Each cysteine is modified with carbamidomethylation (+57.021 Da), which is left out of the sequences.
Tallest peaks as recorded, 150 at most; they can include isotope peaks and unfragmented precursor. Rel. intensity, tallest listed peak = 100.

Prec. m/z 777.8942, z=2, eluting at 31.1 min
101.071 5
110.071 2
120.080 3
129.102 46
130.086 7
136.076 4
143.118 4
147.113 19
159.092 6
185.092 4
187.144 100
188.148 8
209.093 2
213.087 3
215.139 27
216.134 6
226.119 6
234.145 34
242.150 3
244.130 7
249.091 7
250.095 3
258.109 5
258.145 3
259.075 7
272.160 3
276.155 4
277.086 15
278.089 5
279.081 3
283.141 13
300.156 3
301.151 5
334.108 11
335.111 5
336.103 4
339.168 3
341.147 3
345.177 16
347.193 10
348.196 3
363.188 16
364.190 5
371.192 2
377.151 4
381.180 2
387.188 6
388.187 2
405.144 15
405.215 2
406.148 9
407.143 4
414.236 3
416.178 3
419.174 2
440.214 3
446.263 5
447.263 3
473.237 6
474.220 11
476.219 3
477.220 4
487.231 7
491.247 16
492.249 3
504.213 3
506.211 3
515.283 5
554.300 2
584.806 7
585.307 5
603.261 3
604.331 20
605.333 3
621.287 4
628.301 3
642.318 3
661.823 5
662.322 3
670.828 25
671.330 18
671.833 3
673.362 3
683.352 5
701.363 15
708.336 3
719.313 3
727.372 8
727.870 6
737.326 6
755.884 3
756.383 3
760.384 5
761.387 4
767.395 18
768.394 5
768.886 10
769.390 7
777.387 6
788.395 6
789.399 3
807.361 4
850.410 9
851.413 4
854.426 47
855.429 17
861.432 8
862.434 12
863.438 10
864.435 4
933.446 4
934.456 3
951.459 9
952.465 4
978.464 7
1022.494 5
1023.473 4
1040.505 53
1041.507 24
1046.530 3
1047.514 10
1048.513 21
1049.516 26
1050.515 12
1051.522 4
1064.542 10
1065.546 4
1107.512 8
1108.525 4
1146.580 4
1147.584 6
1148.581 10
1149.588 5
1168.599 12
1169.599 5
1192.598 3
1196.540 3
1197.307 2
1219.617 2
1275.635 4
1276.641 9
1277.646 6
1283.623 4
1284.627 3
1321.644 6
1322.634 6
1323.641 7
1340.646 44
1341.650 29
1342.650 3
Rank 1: TIGDKWSYLQESK
Reliability: secure
PTMs: none | Monoisotopic mass: 1553.7726 Da | Mass error: +0.8 ppm | Cleavages seen: 12 of 12 | Residues the ladder does not order: none
Peak labels: immonium Q (101.071), y1-H2O (129.102), y1-NH3 (130.086), immonium Y (136.076), y1 (147.113), immonium W (159.092), a2 (187.144), a2 isotope (188.148), b2 (215.139), y2-H2O (216.134), y2 (234.145), internal-LQ (242.150), internal-DK (244.130), internal-QE (258.109), b3 (272.160), internal-GDK (301.151), y3-H2O (345.177), y3 (363.188), internal-SYL (364.190), internal-LQE (371.192), b4 (387.188), internal-YLQ (405.215), internal-IGDK (414.236), y4-H2O (473.237), y4-NH3 (474.220), internal-GDKW (487.231), y4 (491.247), internal-SYLQ (492.249), b5 (515.283), y9^2+ (584.806), y9^2+ isotope (585.307), y5 (604.331), y5 isotope (605.333), y10^2+ (642.318), y11-H2O^2+ (661.823), y11-H2O^2+ isotope (662.322), y11^2+ (670.828), y11^2+ isotope (671.330), y11^2+ 2nd isotope (671.833), b6-H2O (683.352), b6 (701.363), y12^2+ (727.372), y12^2+ isotope (727.870), y6 (767.395), y6 isotope (768.394), precursor-H2O^2+ (768.886), precursor-H2O^2+ isotope (769.390), b7 (788.395), b7 isotope (789.399), y7 (854.426), y7 isotope (855.429), b8-H2O (933.446), b8-H2O isotope (934.456), b8 (951.459), b8 isotope (952.465), y8-H2O (1022.494), y8-NH3 (1023.473), y8 (1040.505), y8 isotope (1041.507), b9-H2O (1046.530), b9-NH3 (1047.514), b9 (1064.542), b9 isotope (1065.546), y9 (1168.599), y9 isotope (1169.599), b10 (1192.598), y10 (1283.623), y10 isotope (1284.627), b11 (1321.644), y11 (1340.646), y11 isotope (1341.650), y11 2nd isotope (1342.650)

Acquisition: Biological source: Prevotella intermedia ATCC 25611 = DSM 20706. Protein digestion was performed with trypsin. Measurements were performed with Orbitrap Fusion Lumos as the instrument.